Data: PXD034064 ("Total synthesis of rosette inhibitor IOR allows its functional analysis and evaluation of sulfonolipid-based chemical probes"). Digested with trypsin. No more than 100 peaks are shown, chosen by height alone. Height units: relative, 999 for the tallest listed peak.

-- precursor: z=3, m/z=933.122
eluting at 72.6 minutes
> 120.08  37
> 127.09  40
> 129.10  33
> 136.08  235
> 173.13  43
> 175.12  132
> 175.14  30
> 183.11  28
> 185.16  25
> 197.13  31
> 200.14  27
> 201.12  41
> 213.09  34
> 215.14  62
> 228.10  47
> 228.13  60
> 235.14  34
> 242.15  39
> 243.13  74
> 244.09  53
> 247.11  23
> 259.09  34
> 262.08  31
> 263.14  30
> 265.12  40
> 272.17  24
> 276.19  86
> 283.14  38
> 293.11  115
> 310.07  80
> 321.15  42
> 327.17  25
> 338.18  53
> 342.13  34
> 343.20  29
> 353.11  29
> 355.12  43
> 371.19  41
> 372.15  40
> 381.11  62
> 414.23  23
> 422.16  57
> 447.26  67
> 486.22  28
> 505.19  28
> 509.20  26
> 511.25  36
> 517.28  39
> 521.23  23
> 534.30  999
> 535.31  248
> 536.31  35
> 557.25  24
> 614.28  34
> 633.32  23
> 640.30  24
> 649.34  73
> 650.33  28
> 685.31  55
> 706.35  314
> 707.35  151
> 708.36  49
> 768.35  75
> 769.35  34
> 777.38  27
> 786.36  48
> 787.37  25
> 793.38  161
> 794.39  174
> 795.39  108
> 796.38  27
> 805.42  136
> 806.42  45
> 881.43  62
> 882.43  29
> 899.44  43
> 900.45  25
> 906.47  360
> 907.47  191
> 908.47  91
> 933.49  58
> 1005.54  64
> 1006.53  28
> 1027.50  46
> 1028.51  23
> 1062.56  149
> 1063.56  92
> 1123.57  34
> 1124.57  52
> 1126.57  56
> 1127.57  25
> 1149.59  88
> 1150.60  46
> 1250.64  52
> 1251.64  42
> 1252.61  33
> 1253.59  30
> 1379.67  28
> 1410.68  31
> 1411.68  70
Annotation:
* 175.12 = y1
* 338.18 = y2
* 534.30 = y4
* 649.34 = y5
* 706.35 = y6
* 805.42 = y7
* 906.47 = y8
* 1005.54 = y9
* 1062.56 = y10
* 1149.59 = y11
* 1250.64 = y12
* 1379.67 = y13
* 243.13 = b2
* 371.19 = b3
* 486.22 = b4
* 614.28 = b5
* 685.31 = b6
* 786.36 = b7
* 899.44 = b8
* 1027.50 = b9
* 1126.57 = b10
* 321.15 = y2-NH3
* 517.28 = y4-NH3
* 768.35 = b7-H2O
* 881.43 = b8-H2O
* 215.14 = a2
* 343.20 = a3
* 173.13 = int VT-CO
* 183.11 = int VT-H2O
* 197.13 = int PV
* 200.14 = int QV-CO
* 201.12 = int VT
* 213.09 = int DP
* 228.13 = int QV
* 235.14 = int VY-CO
* 242.15 = int IQ
* 244.09 = int QD
* 259.09 = int EE
* 263.14 = int VY
* 265.12 = int YE-CO
* 293.11 = int YE
* 372.15 = int QDQ
* 414.23 = int QATI
* 422.16 = int YEE
* 136.08 = imm(Y)
* 535.31 = y4 M+1
* 536.31 = y4 M+2
* 707.35 = y6 M+1
* 708.36 = y6 M+2
* 787.37 = b7 M+1
* 806.42 = y7 M+1
* 882.43 = b8-H2O M+1
* 900.45 = b8 M+1
* 907.47 = y8 M+1
* 908.47 = y8 M+2
* 1006.53 = y9 M+1
* 1028.51 = b9 M+1
* 1063.56 = y10 M+1
* 1127.57 = b10 M+1
* 1150.60 = y11 M+1
* 1251.64 = y12 M+1
Suggested sequence: LEQDQATIQVYEETSGVTVGDPVYR
Conf.: secure, 99%
Modified residues: none
Share of listed intensity explained: 75%
Bond coverage: 21 of 24
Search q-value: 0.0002
Protein match: H(+)-transporting two-sector ATPase (PTSG_05568, F2UBK7)
Residues: 49-73
Organism: Salpingoeca rosetta
Observed mass: 2796.344 Da
Residues the ladder does not order: L1-E2, Y11-E12, P22-V23